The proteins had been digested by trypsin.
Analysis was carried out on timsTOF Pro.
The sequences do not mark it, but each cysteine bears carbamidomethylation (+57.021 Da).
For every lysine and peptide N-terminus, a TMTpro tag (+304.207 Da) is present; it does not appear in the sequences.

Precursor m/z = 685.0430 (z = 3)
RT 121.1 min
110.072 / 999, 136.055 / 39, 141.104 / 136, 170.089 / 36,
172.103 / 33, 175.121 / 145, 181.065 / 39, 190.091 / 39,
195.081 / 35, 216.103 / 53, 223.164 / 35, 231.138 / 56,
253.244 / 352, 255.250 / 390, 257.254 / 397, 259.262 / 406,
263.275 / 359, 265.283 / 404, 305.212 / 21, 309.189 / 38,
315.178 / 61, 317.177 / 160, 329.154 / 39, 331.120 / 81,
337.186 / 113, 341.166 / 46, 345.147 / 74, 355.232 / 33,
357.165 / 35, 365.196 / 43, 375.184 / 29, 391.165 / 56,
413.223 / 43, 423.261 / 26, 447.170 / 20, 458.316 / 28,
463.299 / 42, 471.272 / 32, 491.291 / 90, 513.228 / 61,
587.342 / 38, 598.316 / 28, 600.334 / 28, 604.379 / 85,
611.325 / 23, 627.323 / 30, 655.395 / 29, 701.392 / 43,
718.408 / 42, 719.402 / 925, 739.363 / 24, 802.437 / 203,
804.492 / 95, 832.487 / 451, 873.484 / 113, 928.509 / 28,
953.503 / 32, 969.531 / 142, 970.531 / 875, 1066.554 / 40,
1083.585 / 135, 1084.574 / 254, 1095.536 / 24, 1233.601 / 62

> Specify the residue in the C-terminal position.
R = arginine.

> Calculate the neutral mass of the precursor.
The calculation (m/z − 1.00728) × 3 returns 2052.107 Da.

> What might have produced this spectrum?
WIDIHNPATNEIIGR - very high

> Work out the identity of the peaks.
175.12: y1; 458.32: y4; 587.34: y5; 701.39: y6; 802.44: y7; 873.48: y8; 970.53: y9; 1084.57: y10; 611.33: y11++; 491.29: b1; 604.38: b2; 719.40: b3; 832.49: b4; 969.53: b5; 1083.59: b6; 953.50: y9-NH3; 1066.55: b6-NH3; 463.30: a1; 804.49: a4; 513.23: internal PATNE; 110.07: Imm-H; 305.21: tag ion

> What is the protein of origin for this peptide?
Methylmalonate-semialdehyde/malonate-semialdehyde dehydrogenase [acylating], mitochondrial (Aldh6a1, A0A8C2N1P2), residues 57 to 71.

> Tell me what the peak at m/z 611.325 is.
m/z 611.325: y11++, the last 11 residues (HNPATNEIIGR), charge 2+.